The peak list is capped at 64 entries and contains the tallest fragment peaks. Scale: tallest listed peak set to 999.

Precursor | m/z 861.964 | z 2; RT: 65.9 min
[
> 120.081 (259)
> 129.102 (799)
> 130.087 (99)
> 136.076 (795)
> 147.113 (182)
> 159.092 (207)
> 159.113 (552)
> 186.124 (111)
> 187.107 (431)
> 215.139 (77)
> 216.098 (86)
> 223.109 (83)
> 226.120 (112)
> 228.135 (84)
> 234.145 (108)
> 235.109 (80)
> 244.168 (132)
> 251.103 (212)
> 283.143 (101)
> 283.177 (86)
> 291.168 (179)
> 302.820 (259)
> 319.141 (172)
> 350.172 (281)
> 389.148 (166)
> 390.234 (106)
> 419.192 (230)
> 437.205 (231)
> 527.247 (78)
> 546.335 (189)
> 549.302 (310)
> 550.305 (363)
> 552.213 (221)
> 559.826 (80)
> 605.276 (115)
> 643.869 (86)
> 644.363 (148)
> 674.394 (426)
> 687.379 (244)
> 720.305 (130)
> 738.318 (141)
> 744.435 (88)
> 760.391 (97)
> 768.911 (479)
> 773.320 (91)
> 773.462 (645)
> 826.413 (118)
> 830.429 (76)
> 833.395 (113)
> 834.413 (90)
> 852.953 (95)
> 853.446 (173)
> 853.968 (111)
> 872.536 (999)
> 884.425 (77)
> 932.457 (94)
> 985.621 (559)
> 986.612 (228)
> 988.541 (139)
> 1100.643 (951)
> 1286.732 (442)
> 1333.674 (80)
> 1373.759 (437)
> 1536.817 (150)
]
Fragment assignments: 147.113 (y1), 234.145 (y2), 291.168 (y3), 390.234 (y4), 546.335 (y5), 674.394 (y6), 773.462 (y7), 872.536 (y8), 985.621 (y9), 1100.643 (y10), 1286.732 (y11), 643.869 (y11²⁺), 1373.759 (y12), 687.379 (y12²⁺), 1536.817 (y13), 768.911 (y13²⁺), 187.107 (b2), 350.172 (b3), 437.205 (b4), 738.318 (b6), 1333.674 (b11), 129.102 (y1-H2O), 130.087 (y1-NH3), 760.391 (y13-NH3²⁺), 419.192 (b4-H2O), 605.276 (b5-H2O), 720.305 (b6-H2O), 833.395 (b7-H2O), 932.457 (b8-H2O), 159.113 (a2), 852.953 (precursor-H2O²⁺), 853.446 (precursor-NH3²⁺), 223.109 (YS-CO internal), 228.135 (VQ internal), 251.103 (YS internal), 389.148 (SWD internal), 552.213 (YSWD internal), 136.076 (Y immonium), 159.092 (W immonium)
Call: SVYSWDIVVQRVGSK
ID confidence: 99%
PTMs: none | Elemental formula: C78H123N21O23 | Share of listed intensity explained: 77% | Bonds covered: 13 of 14 | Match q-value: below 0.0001 | From protein: Eukaryotic translation initiation factor 3 subunit D (Eif3d, O70194) | Measured neutral mass: 1721.913 Da

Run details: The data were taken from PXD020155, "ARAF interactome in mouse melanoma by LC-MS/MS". The biological material was derived from Mus musculus. Sample conditions: strain: NRAS-mutated mouse melanoma cells; material: cultured melanoma cells; medium: HAM F-12 with 10% fetal bovine serum; extract: anti-ARAF immunoprecipitation, on-bead tryptic digest. The protease used was trypsin. Spectra were acquired by HCD fragmentation; the instrument was Q Exactive HF-X.